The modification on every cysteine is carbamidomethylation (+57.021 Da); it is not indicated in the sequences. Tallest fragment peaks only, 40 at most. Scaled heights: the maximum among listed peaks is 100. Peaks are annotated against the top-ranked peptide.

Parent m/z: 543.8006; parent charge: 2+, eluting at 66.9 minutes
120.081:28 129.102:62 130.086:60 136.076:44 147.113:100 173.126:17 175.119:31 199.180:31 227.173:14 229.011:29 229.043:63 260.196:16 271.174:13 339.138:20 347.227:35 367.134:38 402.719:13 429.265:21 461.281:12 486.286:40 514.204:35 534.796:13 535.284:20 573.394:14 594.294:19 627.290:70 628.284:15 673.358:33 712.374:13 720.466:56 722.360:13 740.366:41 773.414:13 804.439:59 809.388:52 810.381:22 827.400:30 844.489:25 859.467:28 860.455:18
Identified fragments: y1 +K (147.113), y2 +I (260.196), y3 +S (347.227), y5 +LI (573.394), y6 +F (720.466), y7^2+ +H (429.265), y9^2+ +GG (486.286), b4 (367.134), b5 +F (514.204), b6 +L (627.290), b7 +I (740.366), b8 +S (827.400), y1-H2O (129.102), y1-NH3 (130.086), b7-H2O (722.360), b8-H2O (809.388), b8-NH3 (810.381), a4 (339.138), a7 (712.374), precursor-H2O^2+ (534.796), precursor-NH3^2+ (535.284), int(LI-CO) (199.180), int(LI) (227.173), F immonium (120.081)
Proposed peptide: N(deam)GGHFLISIK
Confidence in the match: 99%
Modifications: deamidation on N1
Chemical formula: C50H79N13O14
Monoisotopic mass: 1085.5869 Da
Explained intensity: 66%
Bonds covered: 8 of 9
Source protein: RNA 2'-O-methyltransferase FBLL1 (FBLL1, A6NHQ2)
Position in protein: 268-277
Protein's organism: Homo sapiens
Measured neutral mass: 1085.587 Da
Order not shown by the fragments: none

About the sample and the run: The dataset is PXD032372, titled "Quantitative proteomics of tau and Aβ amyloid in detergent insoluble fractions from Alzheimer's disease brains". In terms of species, the sample is from Homo sapiens. Sample details: material: frontal cortex; clinical group: Alzheimer's disease. Proteolysis: trypsin. Acquisition details: instrument Orbitrap Eclipse, fragmentation HCD.